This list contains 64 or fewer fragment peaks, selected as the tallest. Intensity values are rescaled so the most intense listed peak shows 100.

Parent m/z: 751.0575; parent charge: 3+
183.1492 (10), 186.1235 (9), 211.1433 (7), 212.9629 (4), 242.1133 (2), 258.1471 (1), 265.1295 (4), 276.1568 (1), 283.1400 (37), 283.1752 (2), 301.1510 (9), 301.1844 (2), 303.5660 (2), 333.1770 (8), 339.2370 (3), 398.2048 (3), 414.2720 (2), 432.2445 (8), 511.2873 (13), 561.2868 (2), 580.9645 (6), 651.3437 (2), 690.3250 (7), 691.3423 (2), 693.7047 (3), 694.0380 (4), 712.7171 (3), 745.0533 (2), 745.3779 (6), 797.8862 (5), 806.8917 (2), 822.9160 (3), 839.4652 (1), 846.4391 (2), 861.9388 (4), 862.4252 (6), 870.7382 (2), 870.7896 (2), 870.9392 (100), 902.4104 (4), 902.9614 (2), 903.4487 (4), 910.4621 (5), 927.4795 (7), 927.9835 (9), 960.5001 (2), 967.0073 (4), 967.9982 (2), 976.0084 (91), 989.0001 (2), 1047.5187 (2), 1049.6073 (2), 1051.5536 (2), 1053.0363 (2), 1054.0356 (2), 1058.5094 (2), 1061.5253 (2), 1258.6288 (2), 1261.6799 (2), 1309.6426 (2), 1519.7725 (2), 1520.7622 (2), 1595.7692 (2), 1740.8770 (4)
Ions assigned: {"183.15": "PL-CO internal", "186.12": "GK internal", "211.14": "PL internal", "242.11": "PGS internal", "258.15": "y2-H2O", "276.16": "y2", "283.14": "b3-H2O", "283.18": "GKP internal", "301.15": "b3", "333.18": "y3", "339.24": "KPL internal", "398.20": "b4", "432.24": "y4", "511.29": "b5", "561.29": "y5", "690.33": "y6", "693.70": "y19+++", "694.04": "y19+++ 13C", "712.72": "y20+++", "745.05": "parent-H2O+++", "745.38": "parent-NH3+++", "861.94": "y16-H2O++", "862.43": "y16-NH3++", "870.94": "y16++", "902.41": "y8", "910.46": "b17++", "927.48": "y17++", "927.98": "y17++ 13C", "967.01": "y18-H2O++", "976.01": "y18++", "1053.04": "b20++", "1058.51": "y9", "1258.63": "y11", "1740.88": "y16"}
Sequence: N[Deamidated]GKPLPGSLQSLRPDEEVGEK (confidence 98%)
Calculated monoisotopic mass: 2250.1492 Da | Backbone bonds with an ion: 14 of 20 | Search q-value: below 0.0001 | Taxon: Bos taurus | Precursor neutral mass: 2250.151 Da

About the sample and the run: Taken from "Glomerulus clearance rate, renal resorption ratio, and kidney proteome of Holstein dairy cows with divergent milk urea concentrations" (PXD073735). The sample was taken from Bos taurus. Enzyme used for proteolysis: trypsin. The peptides were measured on Q Exactive HF.